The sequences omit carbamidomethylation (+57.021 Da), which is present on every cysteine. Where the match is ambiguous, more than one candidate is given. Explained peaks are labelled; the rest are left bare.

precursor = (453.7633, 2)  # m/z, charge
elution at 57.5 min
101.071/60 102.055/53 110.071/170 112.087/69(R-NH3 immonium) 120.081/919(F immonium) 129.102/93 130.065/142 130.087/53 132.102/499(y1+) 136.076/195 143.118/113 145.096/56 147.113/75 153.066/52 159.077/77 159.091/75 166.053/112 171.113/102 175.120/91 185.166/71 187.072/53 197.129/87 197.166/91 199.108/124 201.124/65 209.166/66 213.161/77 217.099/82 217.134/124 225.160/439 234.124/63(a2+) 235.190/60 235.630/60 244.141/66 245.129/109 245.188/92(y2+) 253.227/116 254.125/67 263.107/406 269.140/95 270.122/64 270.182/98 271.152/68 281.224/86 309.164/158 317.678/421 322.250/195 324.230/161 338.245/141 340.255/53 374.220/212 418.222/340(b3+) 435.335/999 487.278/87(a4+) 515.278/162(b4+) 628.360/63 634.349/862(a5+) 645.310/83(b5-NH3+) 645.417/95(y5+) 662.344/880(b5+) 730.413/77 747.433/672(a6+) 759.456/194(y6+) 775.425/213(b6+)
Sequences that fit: {"FNRPFLL": 0.98}
PTMs: none | Calculated mass: 905.5123 Da | Error: -0.3 ppm | Bonds covered: 6 of 6 | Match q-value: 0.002 | Protein's organism: Zalophus californianus | Measured neutral mass: 905.512 Da | Termini: one end was not made by the enzyme | Stretches of unproven order: none

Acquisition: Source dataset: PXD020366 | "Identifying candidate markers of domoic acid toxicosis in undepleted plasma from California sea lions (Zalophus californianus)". The biological source of the sample is Zalophus californianus. Sample details: material: plasma, undepleted. Digest: trypsin. The mass spectrometer was Orbitrap Fusion Lumos.